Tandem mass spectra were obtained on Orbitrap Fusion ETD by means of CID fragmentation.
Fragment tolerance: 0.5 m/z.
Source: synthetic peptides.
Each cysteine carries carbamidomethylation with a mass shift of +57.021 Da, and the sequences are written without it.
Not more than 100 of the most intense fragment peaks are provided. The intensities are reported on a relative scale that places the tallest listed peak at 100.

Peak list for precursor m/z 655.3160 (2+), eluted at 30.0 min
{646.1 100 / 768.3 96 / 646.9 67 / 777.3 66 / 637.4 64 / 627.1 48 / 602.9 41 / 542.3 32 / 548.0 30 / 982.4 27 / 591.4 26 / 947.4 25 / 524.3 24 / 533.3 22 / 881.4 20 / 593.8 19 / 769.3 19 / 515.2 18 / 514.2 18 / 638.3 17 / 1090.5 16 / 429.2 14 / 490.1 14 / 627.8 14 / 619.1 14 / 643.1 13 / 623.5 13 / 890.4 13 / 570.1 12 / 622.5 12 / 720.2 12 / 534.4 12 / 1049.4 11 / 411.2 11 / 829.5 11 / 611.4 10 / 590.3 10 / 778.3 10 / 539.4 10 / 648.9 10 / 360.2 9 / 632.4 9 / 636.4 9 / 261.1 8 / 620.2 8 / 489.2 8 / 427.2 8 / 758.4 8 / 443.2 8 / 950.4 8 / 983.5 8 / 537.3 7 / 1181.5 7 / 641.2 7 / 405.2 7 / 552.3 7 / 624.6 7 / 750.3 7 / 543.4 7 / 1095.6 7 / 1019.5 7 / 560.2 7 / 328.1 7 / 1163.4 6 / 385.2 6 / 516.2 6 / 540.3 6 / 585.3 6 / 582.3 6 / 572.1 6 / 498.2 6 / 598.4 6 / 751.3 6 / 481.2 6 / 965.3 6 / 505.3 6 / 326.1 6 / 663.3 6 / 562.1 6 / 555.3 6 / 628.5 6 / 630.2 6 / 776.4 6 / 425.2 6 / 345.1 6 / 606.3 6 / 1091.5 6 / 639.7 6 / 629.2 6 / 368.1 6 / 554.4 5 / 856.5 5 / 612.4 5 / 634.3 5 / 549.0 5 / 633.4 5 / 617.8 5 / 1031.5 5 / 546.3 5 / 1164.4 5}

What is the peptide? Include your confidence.
1) VDITLPHNEANS, 0.90

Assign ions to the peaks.
768.3 = y7+ | 881.4 = y8+ | 982.4 = y9+ | 1095.6 = y10+ | 548.0 = y10++ | 328.1 = b3+ | 429.2 = b4+ | 542.3 = b5+ | 776.4 = b7+ | 890.4 = b8+ | 1019.5 = b9+ | 1090.5 = b10+ | 602.9 = b11++ | 750.3 = y7-H2O+ | 965.3 = y9-NH3+ | 411.2 = b4-H2O+ | 524.3 = b5-H2O+ | 758.4 = b7-H2O+ | 514.2 = a5+ | 646.1 = prec-H2O++ | 543.4 = b5+ isotope | 769.3 = y7+ isotope | 983.5 = y9+ isotope | 1091.5 = b10+ isotope

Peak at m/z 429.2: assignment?
At m/z 429.2: b4+, corresponding to the first 4 residues (VDIT), charge 1+.

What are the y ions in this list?
y7, y8, y9 and y10.